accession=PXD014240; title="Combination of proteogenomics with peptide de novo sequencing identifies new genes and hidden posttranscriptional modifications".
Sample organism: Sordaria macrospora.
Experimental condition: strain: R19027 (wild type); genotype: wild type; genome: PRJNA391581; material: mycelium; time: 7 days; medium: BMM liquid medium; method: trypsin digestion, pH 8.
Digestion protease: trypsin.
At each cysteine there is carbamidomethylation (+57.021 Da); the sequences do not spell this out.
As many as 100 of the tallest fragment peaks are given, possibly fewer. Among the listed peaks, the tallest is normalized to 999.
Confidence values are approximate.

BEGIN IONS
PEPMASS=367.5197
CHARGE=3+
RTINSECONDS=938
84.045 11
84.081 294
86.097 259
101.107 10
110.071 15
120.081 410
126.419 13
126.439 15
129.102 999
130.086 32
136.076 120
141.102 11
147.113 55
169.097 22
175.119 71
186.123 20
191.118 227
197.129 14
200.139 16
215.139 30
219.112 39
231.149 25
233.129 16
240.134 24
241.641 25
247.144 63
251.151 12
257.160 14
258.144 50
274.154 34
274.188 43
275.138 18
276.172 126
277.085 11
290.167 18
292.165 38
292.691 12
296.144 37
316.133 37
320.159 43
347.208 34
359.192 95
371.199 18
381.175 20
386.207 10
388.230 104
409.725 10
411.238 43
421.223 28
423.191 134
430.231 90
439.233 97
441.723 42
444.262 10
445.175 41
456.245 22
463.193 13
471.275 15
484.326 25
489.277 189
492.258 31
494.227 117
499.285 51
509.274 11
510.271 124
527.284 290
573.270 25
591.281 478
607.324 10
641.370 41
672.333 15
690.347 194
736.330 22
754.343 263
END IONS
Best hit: AFKYPAM[+15.9949]EK 99%
Modifications: oxidation on M7 | Share of listed intensity explained: 73% | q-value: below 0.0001 | Measured neutral mass: 1099.537 Da
Assigned peaks:
imm. E-H2O 84.045
imm. K-NH3 84.081
imm. K 101.107
imm. F 120.081
y1-H2O 129.102
y1-NH3 130.086
imm. Y 136.076
y1 147.113
a2 191.118
b2 219.112
y2-H2O 258.144
y5^2 296.144
internal PAM[+15.9949] 316.133
b3 347.208
y3-CH4SO 359.192
y7-CH4SO^2 409.725
y3 423.191
y4-CH4SO 430.231
internal FKY 439.233
y7^2 441.723
internal PAM[+15.9949]E 445.175
b4-H2O 492.258
y4 494.227
b4 510.271
y5-CH4SO 527.284
y5-H2O 573.270
y5 591.281
b5 607.324
y6-CH4SO 690.347
y6-H2O 736.330
y6 754.343